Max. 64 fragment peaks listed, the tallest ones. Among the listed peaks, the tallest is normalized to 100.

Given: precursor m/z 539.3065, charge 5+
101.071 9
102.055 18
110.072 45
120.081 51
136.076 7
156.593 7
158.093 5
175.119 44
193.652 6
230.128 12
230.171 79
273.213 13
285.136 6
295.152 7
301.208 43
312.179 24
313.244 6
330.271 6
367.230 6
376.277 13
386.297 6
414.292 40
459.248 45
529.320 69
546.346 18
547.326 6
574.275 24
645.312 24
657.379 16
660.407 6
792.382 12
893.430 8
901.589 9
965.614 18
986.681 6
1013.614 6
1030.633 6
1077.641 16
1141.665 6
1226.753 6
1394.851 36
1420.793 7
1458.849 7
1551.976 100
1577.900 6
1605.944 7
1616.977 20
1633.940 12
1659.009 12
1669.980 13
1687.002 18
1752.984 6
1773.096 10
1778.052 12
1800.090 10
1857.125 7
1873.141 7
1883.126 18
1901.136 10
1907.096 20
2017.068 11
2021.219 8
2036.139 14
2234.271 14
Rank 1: [+229.1629]-AIDQEEK[+229.1629]GK[+229.1629]ITFADFHR
Conf.: 99%
Modified residues: a TMT 6/10/11-plex tag on the N-terminus, a TMT 6/10/11-plex tag on K7 and a TMT 6/10/11-plex tag on K9; Calculated monoisotopic mass: 2691.4953 Da; Backbone bonds with an ion: 15 of 16; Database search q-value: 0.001; Protein match: Lysophosphatidylcholine acyltransferase 1 (LPCAT1, Q8NF37); Position in protein: 462-478; Order not fixed by the main ion series: G8-K9
Explained peaks: 101.071: immonium Q, 102.055: immonium E, 110.072: immonium H, 120.081: immonium F, 156.593: y2^2+, 158.093: y1-17, 175.119: y1, 230.128: y3^2+, 230.171: cleaved tag, 273.213: a1, 285.136: internal-FH, 295.152: y2-17, 301.208: b1, 312.179: y2, 386.297: a2, 414.292: b2, 459.248: y3, 529.320: b3, 574.275: y4, 645.312: y5, 657.379: b4, 792.382: y6, 893.430: y7, 901.589: internal-EK[+229.1629]GK[+229.1629], 1420.793: y10, 1659.009: a9, 1669.980: b9-17, 1687.002: b9, 1778.052: y11, 1800.090: b10, 1873.141: a11, 1883.126: b11-18, 1901.136: b11, 1907.096: y12, 2036.139: y13, 2234.271: b14

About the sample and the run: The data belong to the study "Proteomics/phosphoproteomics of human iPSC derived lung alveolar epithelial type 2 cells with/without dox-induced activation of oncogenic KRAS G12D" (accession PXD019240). The sample was obtained from Homo sapiens. The digest was prepared with trypsin. MS/MS acquired on Q Exactive HF-X. These are deconvoluted peaks, so an ion of higher charge, the precursor included, can appear at its 1+ m/z.